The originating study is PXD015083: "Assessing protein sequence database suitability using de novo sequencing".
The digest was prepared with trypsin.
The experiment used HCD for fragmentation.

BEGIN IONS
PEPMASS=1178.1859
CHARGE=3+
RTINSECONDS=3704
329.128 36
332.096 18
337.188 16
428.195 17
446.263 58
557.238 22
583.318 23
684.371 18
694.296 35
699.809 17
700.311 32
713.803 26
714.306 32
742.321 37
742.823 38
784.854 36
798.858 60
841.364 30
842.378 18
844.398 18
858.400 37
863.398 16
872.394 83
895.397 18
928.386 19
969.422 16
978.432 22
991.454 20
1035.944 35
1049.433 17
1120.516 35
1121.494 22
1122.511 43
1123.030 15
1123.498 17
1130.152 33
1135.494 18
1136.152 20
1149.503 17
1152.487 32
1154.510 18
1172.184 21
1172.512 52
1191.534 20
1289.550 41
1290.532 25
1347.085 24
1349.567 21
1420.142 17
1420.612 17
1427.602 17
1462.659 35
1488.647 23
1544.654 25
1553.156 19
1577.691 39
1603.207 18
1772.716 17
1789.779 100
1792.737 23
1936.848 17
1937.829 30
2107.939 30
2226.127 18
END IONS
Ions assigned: y15+ (1789.779), b15++ (872.394), b14++ (798.858), y4+ (446.263), p-NH3+++ (1172.512), y19++ (1122.511), b11+ (1289.550), y13+ (1577.691), b13++ iso1 (742.823), b13++ (742.321), b3+ (329.128), y9+ (1120.516), y12+ (1462.659), b18++ (1035.944), b6+ (694.296), b12++ iso1 (714.306), b10+ (1152.487), b7+ (841.364), b17-H2O+ (1937.829), b12++ (713.803), y26-NH3++ (1544.654), y5+ (583.318), y25++ (1488.647), b17++ (978.432), b5+ (557.238), y11+ (1349.567), p-H2O+++ (1172.184), y8+ (991.454), y26++ (1553.156), b8+ (928.386), y7+ (844.398), y29+++ (1154.510), y15++ (895.397), y6+ (684.371), b4+ (428.195), b20++ (1149.503), y16+ (1936.848), y15-NH3+ (1772.716), y24++ (1420.142), b15-H2O++ (863.398), b17-H2O++ (969.422)
Top candidate: APC(+57.02)VEHFSSHHHGLFPDDLNDEFC(+57.02)THGLEK (confidence 98%)
Calculated mass: 3531.5361 Da; Mass error: -0.1 ppm; Intensity explained: 72%; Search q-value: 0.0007; Source protein: Haptoglobin (J7FHC4); Order taken from the database: P2-C3, S9-H10, P16-D17, G27-K30